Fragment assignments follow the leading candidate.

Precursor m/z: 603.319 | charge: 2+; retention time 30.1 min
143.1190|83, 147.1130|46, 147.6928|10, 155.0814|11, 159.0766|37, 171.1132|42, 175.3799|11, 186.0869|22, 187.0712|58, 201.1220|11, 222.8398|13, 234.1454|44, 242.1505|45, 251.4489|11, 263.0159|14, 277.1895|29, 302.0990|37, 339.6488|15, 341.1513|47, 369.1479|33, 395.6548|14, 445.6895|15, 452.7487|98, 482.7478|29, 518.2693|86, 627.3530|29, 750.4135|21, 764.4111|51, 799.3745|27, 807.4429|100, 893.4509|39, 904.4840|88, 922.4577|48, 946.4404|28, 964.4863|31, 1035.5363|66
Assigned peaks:
mz,ion
147.1130,y1+
627.3530,y5+
764.4111,y6+
893.4509,y7+
964.4863,y8+
482.7478,y8++
1035.5363,y9+
518.2693,y9++
171.1132,b2+
242.1505,b3+
799.3745,b8+
946.4404,b9+
143.1190,a2+
Best candidate: GIAAEHGYFLK
ID confidence: firm, 99%
PTMs: none
Formula: C57H84N14O15
Protein: Probable alpha,alpha-trehalose-phosphate synthase [UDP-forming] 7 (TPS7, Q9LMI0)
Taxon: Arabidopsis thaliana
Neutral mass: 1204.623 Da
Specificity: one end was not made by the enzyme
Residues the ladder does not order: G1-I2, G7-Y8

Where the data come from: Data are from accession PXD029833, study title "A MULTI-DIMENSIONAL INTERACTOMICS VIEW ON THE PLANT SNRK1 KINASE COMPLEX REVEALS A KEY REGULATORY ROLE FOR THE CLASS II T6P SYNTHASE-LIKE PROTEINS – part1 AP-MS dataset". Sample from Arabidopsis thaliana. Digestion of the proteins employed trypsin.